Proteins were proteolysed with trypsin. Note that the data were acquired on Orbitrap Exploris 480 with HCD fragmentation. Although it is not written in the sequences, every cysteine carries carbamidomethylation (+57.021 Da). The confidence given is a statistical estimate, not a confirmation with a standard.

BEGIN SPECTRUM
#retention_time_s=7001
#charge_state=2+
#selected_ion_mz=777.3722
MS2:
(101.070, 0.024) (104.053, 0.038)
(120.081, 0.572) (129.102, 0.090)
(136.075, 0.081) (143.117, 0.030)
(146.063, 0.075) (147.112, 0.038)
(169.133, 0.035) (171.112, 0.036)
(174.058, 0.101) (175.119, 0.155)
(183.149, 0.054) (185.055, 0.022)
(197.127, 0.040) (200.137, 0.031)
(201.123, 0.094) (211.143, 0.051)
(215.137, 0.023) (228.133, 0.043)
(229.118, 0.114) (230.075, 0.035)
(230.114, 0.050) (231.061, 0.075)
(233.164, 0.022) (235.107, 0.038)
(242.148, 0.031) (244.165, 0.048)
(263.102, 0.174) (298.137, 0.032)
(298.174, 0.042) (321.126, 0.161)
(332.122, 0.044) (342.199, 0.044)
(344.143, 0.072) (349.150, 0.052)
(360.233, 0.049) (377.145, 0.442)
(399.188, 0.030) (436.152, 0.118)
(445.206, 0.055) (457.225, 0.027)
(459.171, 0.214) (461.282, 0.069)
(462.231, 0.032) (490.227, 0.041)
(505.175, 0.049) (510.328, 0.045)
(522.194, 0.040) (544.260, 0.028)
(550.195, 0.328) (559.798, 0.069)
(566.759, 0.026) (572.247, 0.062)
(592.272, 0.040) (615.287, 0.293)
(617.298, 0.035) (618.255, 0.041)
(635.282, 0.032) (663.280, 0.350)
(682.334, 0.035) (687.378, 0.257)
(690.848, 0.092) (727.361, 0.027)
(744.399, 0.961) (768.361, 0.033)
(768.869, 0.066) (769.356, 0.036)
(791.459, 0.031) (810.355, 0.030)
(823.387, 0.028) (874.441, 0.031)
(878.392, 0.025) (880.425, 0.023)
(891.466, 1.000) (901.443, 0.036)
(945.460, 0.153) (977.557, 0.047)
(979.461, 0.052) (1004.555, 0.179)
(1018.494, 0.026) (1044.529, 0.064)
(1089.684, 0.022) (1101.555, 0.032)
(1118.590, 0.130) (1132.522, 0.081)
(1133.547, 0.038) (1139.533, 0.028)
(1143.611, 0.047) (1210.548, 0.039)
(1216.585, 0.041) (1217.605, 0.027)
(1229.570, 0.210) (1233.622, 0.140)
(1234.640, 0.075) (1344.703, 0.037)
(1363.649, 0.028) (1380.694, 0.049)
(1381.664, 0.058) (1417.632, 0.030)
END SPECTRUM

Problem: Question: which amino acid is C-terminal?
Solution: R (arginine).

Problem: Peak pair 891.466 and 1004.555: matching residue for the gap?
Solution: The spacing of 113.089 matches leucine or isoleucine (L/I), whose residue mass is 113.084.

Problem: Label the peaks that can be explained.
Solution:
175.119 → y(1)
360.233 → y(3)
461.282 → y(4)
687.378 → y(6)
744.399 → y(7)
891.466 → y(8)
1004.555 → y(9)
1118.590 → y(10)
559.798 → y(10)^2
1233.622 → y(11)
1380.694 → y(12)
690.848 → y(12)^2
174.058 → b(1)
321.126 → b(2)
436.152 → b(3)
550.195 → b(4)
663.280 → b(5)
810.355 → b(6)
874.441 → y(8)-17
1216.585 → y(11)-17
1363.649 → y(12)-17
682.334 → y(12)-17^2
146.063 → a(1)
635.282 → a(5)
768.361 → p-18^2
200.137 → internal NL-28
228.133 → internal NL
230.075 → internal DN
235.107 → internal FD-28
263.102 → internal FD
377.145 → internal FDN
490.227 → internal FDNL
104.053 → immonium M
120.081 → immonium F

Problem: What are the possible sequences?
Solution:
#1 (+42.01)-MFDNLFGPETGKR (confident, 99%)

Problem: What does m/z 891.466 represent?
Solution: The ion at m/z 891.466 is y(8), corresponding to the last 8 residues (FGPETGKR), charge 1+.

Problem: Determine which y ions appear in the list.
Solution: y1, y3, y4, y6, y7, y8, y9, y10, y11 and y12.